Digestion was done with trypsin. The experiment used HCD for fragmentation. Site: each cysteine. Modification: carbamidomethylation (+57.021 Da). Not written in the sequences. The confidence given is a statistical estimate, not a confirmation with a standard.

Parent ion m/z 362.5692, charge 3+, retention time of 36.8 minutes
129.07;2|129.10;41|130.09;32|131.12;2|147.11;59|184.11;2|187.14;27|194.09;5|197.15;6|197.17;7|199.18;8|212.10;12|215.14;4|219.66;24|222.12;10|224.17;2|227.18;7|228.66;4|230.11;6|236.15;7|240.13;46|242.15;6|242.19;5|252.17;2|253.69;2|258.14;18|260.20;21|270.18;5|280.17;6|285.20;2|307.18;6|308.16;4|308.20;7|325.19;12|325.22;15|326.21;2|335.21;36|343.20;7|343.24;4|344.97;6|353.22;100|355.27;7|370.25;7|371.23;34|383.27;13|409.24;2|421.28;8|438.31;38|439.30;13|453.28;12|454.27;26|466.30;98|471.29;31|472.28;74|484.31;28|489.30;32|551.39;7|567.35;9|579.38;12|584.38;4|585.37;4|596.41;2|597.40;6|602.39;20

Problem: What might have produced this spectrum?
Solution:
* EKIILQTIK | near certain

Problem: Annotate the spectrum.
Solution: 353.22 -> b3-H2O, 466.30 -> b4-H2O, 472.28 -> y4-NH3, 147.11 -> y1, 240.13 -> b2-H2O, 129.10 -> y1-H2O, 371.23 -> b3, 130.09 -> y1-NH3, 489.30 -> y4, 471.29 -> y4-H2O, 484.31 -> b4, 187.14 -> TI-CO internal, 260.20 -> y2, 602.39 -> y5, 258.14 -> b2, 579.38 -> b5-H2O, 325.19 -> LQT-H2O internal, 212.10 -> QT-H2O internal, 199.18 -> II-CO internal, 227.18 -> II internal, 343.20 -> LQT internal, 355.27 -> KII internal, 236.15 -> y4-H2O++, 597.40 -> b5, 230.11 -> QT internal, 242.15 -> LQ internal, 242.19 -> y2-H2O, 584.38 -> y5-H2O, 343.24 -> a3, 215.14 -> TI internal